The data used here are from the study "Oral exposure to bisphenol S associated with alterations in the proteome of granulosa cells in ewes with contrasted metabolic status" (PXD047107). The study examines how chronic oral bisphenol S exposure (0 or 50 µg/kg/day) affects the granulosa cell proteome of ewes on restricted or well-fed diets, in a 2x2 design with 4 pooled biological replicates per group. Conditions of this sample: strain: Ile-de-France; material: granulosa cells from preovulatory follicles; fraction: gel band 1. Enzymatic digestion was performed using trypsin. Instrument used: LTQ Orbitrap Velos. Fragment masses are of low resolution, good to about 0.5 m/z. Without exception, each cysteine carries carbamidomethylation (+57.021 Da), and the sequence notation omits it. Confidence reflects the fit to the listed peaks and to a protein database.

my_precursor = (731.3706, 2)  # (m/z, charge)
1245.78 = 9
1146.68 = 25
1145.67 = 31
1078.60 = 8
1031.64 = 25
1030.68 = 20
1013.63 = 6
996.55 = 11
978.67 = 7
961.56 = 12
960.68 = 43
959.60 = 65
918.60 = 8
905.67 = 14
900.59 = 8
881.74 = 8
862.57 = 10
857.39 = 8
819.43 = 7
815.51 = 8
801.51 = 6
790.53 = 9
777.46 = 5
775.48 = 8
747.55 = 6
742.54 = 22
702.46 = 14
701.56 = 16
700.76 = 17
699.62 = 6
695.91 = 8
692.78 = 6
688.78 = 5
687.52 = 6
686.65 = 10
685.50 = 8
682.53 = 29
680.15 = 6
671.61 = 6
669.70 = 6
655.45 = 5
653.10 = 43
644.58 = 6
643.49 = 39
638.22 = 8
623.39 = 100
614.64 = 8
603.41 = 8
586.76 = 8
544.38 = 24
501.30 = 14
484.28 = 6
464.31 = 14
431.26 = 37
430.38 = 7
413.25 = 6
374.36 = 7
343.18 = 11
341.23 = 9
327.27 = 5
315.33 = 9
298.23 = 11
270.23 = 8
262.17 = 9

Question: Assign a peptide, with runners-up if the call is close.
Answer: SEPDQYVVIGAQR (firm, 99%)

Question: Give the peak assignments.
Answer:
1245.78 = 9 y_11
1146.68 = 25 unknown
1145.67 = 31 unknown
1078.60 = 8 unknown
1031.64 = 25 b_9
1030.68 = 20 unknown
1013.63 = 6 b_9-H2O
996.55 = 11 unknown
978.67 = 7 unknown
961.56 = 12 unknown
960.68 = 43 unknown
959.60 = 65 unknown
918.60 = 8 b_8
905.67 = 14 y_8
900.59 = 8 b_8-H2O
881.74 = 8 unknown
862.57 = 10 unknown
857.39 = 8 unknown
819.43 = 7 b_7
815.51 = 8 unknown
801.51 = 6 b_7-H2O
790.53 = 9 unknown
777.46 = 5 unknown
775.48 = 8 unknown
747.55 = 6 unknown
742.54 = 22 y_7
702.46 = 14 unknown
701.56 = 16 unknown
700.76 = 17 unknown
699.62 = 6 unknown
695.91 = 8 unknown
692.78 = 6 unknown
688.78 = 5 unknown
687.52 = 6 unknown
686.65 = 10 unknown
685.50 = 8 unknown
682.53 = 29 unknown
680.15 = 6 unknown
671.61 = 6 unknown
669.70 = 6 unknown
655.45 = 5 unknown
653.10 = 43 unknown
644.58 = 6 y_6+i
643.49 = 39 y_6
638.22 = 8 unknown
623.39 = 100 y_11²⁺
614.64 = 8 unknown
603.41 = 8 unknown
586.76 = 8 unknown
544.38 = 24 y_5
501.30 = 14 unknown
484.28 = 6 unknown
464.31 = 14 unknown
431.26 = 37 y_4
430.38 = 7 unknown
413.25 = 6 y_4-H2O
374.36 = 7 y_3
343.18 = 11 unknown
341.23 = 9 unknown
327.27 = 5 unknown
315.33 = 9 unknown
298.23 = 11 unknown
270.23 = 8 unknown
262.17 = 9 unknown

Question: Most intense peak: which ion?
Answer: The ion y_11²⁺ gives the peak at m/z 623.39; it corresponds to the last 11 residues (PDQYVVIGAQR), charge 2+.